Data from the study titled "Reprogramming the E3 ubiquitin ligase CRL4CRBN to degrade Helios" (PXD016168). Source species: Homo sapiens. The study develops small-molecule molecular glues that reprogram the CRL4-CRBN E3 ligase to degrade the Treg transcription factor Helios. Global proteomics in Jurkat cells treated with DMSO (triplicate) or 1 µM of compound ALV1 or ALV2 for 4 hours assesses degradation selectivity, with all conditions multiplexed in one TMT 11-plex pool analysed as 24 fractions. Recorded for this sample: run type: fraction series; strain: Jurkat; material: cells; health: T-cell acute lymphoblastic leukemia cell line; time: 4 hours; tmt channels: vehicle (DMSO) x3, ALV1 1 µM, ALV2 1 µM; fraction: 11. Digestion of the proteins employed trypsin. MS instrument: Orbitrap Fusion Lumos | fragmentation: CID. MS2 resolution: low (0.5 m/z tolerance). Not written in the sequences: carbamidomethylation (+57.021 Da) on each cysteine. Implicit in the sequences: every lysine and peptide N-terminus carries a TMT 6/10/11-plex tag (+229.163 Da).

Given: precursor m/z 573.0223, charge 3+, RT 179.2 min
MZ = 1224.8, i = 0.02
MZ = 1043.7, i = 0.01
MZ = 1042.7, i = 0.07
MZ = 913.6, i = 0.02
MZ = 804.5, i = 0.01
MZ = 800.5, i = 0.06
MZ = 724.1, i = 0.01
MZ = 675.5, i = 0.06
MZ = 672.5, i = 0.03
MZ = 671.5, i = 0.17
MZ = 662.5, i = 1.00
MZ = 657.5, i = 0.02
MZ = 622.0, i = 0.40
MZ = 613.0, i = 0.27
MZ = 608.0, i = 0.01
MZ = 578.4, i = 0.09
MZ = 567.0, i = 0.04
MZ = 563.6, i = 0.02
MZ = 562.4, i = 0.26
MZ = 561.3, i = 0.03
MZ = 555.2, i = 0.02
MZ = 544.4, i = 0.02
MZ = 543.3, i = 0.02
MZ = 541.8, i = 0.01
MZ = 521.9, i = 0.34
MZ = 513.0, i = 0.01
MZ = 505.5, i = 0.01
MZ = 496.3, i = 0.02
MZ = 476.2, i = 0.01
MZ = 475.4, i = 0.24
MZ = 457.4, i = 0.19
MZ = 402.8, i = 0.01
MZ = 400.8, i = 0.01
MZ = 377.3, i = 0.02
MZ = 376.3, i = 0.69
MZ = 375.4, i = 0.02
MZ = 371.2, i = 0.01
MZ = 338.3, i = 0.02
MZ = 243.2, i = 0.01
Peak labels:
- y1, 376.3
- y2, 475.4
- y3, 562.4
- y4, 675.5
- y5, 804.5
- b4, 672.5
- b5, 800.5
- b6, 913.6
- b7, 1042.7
- b7(2+), 521.9
- b8(2+), 578.4
- b9(2+), 622.0
- b10(2+), 671.5
- y4-H2O, 657.5
- b9-H2O, 1224.8
- b9-H2O(2+), 613.0
- b10-H2O(2+), 662.5
- b6(2+) or y2-H2O, 457.4
- p-H2O(3+), 567.0
- y1 iso1, 377.3
- y2 iso1, 476.2
- y3 iso1, 563.6
- b7 iso1, 1043.7
Best hit: TVLEQLELSVK
Estimated probability: 0.99
Elemental formula: C72[13C]8H139N15[15N]2O23; Calculated monoisotopic mass: 1716.0439 Da; Precursor mass error: +0.7 ppm; Share of listed intensity explained: 94%; Cleavages seen: 7 of 10; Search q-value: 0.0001; From protein: Histone acetyltransferase KAT6A (KAT6A, Q92794); Location: 46-56; Measured neutral mass: 1716.045 Da